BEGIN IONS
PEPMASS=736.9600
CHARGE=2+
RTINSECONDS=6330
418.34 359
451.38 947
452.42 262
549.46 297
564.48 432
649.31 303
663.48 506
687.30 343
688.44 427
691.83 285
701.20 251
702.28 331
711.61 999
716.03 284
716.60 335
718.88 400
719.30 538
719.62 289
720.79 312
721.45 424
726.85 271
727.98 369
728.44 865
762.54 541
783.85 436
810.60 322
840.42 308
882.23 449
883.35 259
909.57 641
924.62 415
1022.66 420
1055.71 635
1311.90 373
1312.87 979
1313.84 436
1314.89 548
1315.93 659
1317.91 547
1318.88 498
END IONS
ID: [TMTpro]-LMNVFLK[TMTpro]
Confidence: 0.99
Competing matches: n/a
Mods: a TMTpro tag on the N-terminus and a TMTpro tag on K7; Mass error: -1.9 ppm; Matched intensity: 39%; Cleavages seen: 6 of 6; Protein: Complement C3 (C3, Q2UVX4); Position in protein: 789-795
What each peak is:
- 418.34: b1
- 451.38: y1
- 452.42: y1 M+1
- 549.46: b2
- 564.48: y2
- 663.48: b3
- 711.61: y3
- 727.98: precursor-H2O^2
- 762.54: b4
- 810.60: y4
- 909.57: b5
- 924.62: y5
- 1022.66: b6
- 1055.71: y6

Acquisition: This one is from Homo sapiens. The study examines changes in RNA-binding proteins in malignant pleural mesothelioma using orthogonal organic phase separation (OOPS). Interfaces (RNA-bound proteins) and inputs (total proteome) of three patient-derived mesothelioma cell lines and healthy primary control cells grown under standard conditions were TMT-multiplexed and analysed, with each deposited result covering all cell lines. OOPS (AGPC phase partition) interfaces and inputs solubilised in RapiGest, reduced, alkylated, trypsin digested, TMTpro labelled, high-pH reverse-phase fractionated; nano-LC C18 on Orbitrap Eclipse, DDA with TMT MS2/MS3. Conditions of this sample: material: cultured cells; extract: OOPS interface (RNA-bound proteins); mixed conditions: mesothelioma patient-derived cell lines 7T, 8T, 13T and healthy primary control cells. Proteins were cut into peptides with trypsin. Fragmentation: CID. Expect fragment mass errors of up to 0.5 m/z.